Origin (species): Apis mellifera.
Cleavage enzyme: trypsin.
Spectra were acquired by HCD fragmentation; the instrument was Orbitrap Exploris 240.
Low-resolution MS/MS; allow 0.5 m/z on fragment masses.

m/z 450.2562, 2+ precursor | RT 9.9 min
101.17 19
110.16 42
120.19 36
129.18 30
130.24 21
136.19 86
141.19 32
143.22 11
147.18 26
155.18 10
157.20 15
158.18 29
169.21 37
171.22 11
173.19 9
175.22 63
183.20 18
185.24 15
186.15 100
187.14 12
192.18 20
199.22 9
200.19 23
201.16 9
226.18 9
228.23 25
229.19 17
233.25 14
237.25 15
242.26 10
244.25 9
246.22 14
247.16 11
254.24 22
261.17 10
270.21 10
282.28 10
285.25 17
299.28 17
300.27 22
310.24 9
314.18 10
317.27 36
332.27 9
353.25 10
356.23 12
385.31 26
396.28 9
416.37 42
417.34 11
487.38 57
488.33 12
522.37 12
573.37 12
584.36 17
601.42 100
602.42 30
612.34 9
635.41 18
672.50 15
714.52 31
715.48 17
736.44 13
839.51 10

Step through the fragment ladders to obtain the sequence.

The neutral mass is 898.498 Da for the 2+ precursor at m/z 450.2562.

y series, read from the C-terminus, starting from water plus a proton (19.018):
y1 175.22: +156.20 = R
y2 246.22: +71.00 = A
y3 317.27: +71.05 = A
y4 416.37: +99.10 = V
y5 487.38: +71.01 = A
y6 601.42: +114.04 = N
y7 714.52: +113.10 = L/I
What remains between the final y ion and the whole peptide (MH+)? 184.99 = a gap (could be A + N, or G + K/Q, in either order)

For the b series, read from the N-terminus and start from a proton (1.007):
b2 186.15: +185.14 = a gap (could be A + N, or G + K/Q, in either order)
b3 299.28: +113.13 = L/I

These steps get as far as [185.14]LNAVAAR, leaving the gaps open. Read L as L or I.

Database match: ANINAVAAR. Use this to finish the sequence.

185.14 = AN (calculated 185.080)
Whole peptide: calculated 898.498 Da, measured 898.498.

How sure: 99%
Assigned peaks:
157.20	y1-H2O
158.18	a2 or y1-NH3
169.21	b2-NH3
175.22	y1
186.15	b2
228.23	y2-H2O
244.25	y5²⁺
246.22	y2
282.28	b3-NH3
299.28	b3
300.27	y3-NH3
317.27	y3
396.28	b4-NH3
416.37	y4
417.34	y4 iso1
487.38	y5
488.33	y5 iso1
584.36	y6-NH3
601.42	y6
602.42	y6 iso1
714.52	y7
715.48	y7 iso1